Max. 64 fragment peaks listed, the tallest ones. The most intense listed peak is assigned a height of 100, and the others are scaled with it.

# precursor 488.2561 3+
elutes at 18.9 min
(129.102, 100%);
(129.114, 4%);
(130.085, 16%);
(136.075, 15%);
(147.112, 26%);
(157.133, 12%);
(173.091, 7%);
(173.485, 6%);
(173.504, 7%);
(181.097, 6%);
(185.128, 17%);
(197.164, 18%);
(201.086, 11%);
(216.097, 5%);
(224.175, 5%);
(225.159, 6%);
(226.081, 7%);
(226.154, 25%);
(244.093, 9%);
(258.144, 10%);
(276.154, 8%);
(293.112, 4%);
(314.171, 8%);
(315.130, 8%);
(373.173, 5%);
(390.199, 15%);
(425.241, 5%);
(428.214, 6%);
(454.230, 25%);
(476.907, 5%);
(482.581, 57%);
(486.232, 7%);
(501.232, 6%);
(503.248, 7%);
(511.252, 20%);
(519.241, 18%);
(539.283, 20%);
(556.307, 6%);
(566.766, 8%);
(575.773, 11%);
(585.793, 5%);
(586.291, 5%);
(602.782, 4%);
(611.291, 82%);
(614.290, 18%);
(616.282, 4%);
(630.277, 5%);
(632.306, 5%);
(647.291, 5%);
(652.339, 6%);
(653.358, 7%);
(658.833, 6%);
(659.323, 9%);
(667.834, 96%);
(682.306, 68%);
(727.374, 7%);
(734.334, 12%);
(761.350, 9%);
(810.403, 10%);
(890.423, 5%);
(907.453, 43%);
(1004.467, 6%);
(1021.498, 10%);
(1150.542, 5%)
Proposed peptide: KLAENPKYENEK - 99%
Modified residues: none
Bonds covered: 11 of 11
Organism: Mus musculus
Residues the ladder does not order: none
Peak annotations: 129.10 [y1-H2O], 130.09 [y1-NH3], 136.08 [Imm-Y], 147.11 [y1], 157.13 [internal LA-CO], 173.09 [internal AE-CO], 185.13 [internal LA], 201.09 [internal AE], 216.10 [internal EN-CO], 224.18 [b2-H2O], 225.16 [b2-NH3], 226.08 [internal EN-H2O], 226.15 [internal PK], 244.09 [internal EN], 258.14 [y2-H2O], 276.15 [y2], 293.11 [internal YE], 314.17 [internal LAE], 315.13 [internal AEN], 373.17 [y3-NH3], 390.20 [y3], 425.24 [b4-NH3], 428.21 [internal LAEN], 454.23 [y7²⁺], 482.58 [prec-NH3³⁺], 501.23 [y4-H2O], 511.25 [y8²⁺], 519.24 [y4], 539.28 [b5-NH3], 556.31 [b5], 566.77 [y9-H2O²⁺], 575.77 [y9²⁺], 585.79 [b10-NH3²⁺], 586.29 [b10-NH3²⁺ 13C], 602.78 [y10-NH3²⁺], 611.29 [y10²⁺], 632.31 [internal PKYEN], 653.36 [b6], 658.83 [b11²⁺], 659.32 [y11-NH3²⁺], 667.83 [y11²⁺], 682.31 [y5], 761.35 [internal PKYENE], 810.40 [y6], 890.42 [y7-NH3], 907.45 [y7], 1004.47 [y8-NH3], 1021.50 [y8], 1150.54 [y9]

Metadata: The biological material was derived from Mus musculus. Enzyme: trypsin. Tandem mass spectra were obtained on Orbitrap Fusion Lumos by means of HCD fragmentation.